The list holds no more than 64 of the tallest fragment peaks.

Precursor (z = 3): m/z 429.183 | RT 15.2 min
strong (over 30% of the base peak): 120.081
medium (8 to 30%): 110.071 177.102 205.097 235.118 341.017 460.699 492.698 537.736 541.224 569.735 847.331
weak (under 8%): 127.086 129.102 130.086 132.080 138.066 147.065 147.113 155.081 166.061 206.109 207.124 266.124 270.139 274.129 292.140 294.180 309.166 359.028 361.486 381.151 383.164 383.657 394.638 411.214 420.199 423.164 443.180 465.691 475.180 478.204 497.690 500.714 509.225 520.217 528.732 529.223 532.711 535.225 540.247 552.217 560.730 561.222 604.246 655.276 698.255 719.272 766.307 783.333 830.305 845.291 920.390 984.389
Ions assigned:
147.113: y1
294.180: y2
604.246: y4
719.272: y5
847.331: y6
984.389: y7
492.698: y7^2
541.224: y8^2
569.735: y9^2
205.097: b2
423.164: b7^2
129.102: y1-H2O
130.086: y1-NH3
540.247: y4-CH4SO
655.276: y5-CH4SO
783.333: y6-CH4SO
830.305: y6-NH3
920.390: y7-CH4SO
460.699: y7-CH4SO^2
509.225: y8-CH4SO^2
532.711: y8-NH3^2
537.736: y9-CH4SO^2
560.730: y9-H2O^2
177.102: a2
127.086: int GP-CO
155.081: int GP
207.124: int PH-CO
235.118: int PH
266.124: int HQ
292.140: int GPH
381.151: int HQD
420.199: int GPHQ
478.204: int PHQD
110.071: imm. H
120.081: imm. F
Best hit: FGPHQDM[Dioxidation]M[Oxidation]FK
Confidence: very likely
Modifications: dioxidation on M7 and oxidation on M8
Molecular formula: C56H80N14O17S2
Calculated monoisotopic mass: 1284.5267 Da
Cleavages seen: 9 of 9
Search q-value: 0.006
Taxon: Escherichia coli
Measured neutral mass: 1284.527 Da
Order taken from the database: none

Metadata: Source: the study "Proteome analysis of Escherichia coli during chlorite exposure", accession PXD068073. Species: Escherichia coli. Protease for the digest: trypsin. The instrument in this experiment was Orbitrap Astral.